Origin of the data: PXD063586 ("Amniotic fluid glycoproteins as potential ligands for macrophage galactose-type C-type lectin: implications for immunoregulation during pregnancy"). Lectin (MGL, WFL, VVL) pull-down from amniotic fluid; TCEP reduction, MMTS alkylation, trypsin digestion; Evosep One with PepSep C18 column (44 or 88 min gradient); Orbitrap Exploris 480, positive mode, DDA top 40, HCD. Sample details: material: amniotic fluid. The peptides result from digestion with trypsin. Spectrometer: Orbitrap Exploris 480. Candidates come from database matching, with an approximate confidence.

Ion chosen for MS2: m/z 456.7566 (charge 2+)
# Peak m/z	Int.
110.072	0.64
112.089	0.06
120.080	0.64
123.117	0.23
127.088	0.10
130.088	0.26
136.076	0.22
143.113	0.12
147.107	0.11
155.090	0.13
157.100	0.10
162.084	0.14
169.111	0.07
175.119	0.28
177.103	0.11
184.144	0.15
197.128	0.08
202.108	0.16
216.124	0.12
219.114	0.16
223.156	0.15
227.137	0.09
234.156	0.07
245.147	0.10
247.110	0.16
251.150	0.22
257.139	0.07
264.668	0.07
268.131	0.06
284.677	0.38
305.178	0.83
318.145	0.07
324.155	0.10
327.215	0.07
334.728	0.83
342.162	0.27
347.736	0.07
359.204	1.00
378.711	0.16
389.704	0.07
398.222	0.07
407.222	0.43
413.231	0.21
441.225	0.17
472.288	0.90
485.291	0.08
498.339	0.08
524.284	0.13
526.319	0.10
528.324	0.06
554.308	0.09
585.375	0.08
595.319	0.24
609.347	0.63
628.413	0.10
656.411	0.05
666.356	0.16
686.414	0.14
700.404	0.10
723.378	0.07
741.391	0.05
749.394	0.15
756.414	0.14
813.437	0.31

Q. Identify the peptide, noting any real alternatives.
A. VGFHLPSR, very strong, 99%

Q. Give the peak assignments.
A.
175.12 → y_1
359.20 → y_3
472.29 → y_4
609.35 → y_5
305.18 → y_5^2
756.41 → y_6
378.71 → y_6^2
813.44 → y_7
407.22 → y_7^2
441.23 → b_4
554.31 → b_5
413.23 → a_4
223.16 → int. HL-28
251.15 → int. HL
398.22 → int. FHL
110.07 → imm. H
120.08 → imm. F

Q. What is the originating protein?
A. Apolipoprotein B-100 (APOB, P04114), residues 1326 to 1333.

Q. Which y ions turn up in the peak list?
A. y1, y3, y4, y5, y6 and y7.

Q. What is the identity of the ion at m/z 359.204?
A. The peak at m/z 359.204 is the ion y_3, which here means the last 3 residues (PSR), charge 1+.

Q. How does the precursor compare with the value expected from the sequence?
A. Calculated m/z 456.7561 implies an error of +1.0 ppm.